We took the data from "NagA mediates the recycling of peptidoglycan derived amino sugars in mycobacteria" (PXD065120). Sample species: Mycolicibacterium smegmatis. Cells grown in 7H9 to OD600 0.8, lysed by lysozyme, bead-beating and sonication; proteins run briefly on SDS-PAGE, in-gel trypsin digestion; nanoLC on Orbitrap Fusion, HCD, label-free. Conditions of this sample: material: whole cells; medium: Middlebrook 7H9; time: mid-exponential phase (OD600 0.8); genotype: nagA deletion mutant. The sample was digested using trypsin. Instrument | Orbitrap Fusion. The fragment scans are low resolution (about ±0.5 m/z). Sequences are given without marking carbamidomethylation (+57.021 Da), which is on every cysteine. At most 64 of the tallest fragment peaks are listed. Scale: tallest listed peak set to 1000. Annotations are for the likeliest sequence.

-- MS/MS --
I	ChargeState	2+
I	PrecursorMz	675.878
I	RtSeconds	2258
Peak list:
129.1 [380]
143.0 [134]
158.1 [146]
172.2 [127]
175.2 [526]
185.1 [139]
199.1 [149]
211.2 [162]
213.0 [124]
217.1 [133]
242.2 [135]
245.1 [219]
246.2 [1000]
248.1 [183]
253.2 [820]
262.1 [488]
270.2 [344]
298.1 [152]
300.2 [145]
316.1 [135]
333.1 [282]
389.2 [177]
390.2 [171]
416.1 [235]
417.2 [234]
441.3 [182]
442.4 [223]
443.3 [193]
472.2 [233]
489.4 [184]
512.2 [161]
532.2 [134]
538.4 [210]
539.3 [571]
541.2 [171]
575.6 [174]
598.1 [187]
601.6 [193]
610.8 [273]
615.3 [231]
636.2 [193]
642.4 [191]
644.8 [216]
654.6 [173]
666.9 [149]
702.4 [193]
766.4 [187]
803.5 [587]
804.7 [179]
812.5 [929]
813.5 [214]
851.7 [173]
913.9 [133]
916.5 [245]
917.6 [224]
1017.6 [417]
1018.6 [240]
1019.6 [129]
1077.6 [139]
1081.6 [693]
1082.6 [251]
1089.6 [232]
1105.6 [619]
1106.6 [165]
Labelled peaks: 175.2 [y1], 246.2 [y2], 472.2 [y4], 642.4 [y6], 812.5 [y8], 1081.6 [y11], 541.2 [y11^2+], 270.2 [b2], 539.3 [b5], 766.4 [b8], 1105.6 [b11], 158.1 [y1-NH3], 253.2 [b2-NH3], 242.2 [a2], 1077.6 [a11], 666.9 [parent-H2O^2+], 813.5 [y8 13C], 1082.6 [y11 13C], 1106.6 [b11 13C]
What it could be:
  LRPGDAVGLPEAR - 99%
Modified residues: none | Monoisotopic mass: 1349.7415 Da | Explained intensity: 44% | Cleavages seen: 7 of 12 | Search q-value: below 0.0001 | Protein: Pirin-like protein (MSMEI_0208, I7G2N8) | Position in protein: 170-182 | Taxon: Mycolicibacterium smegmatis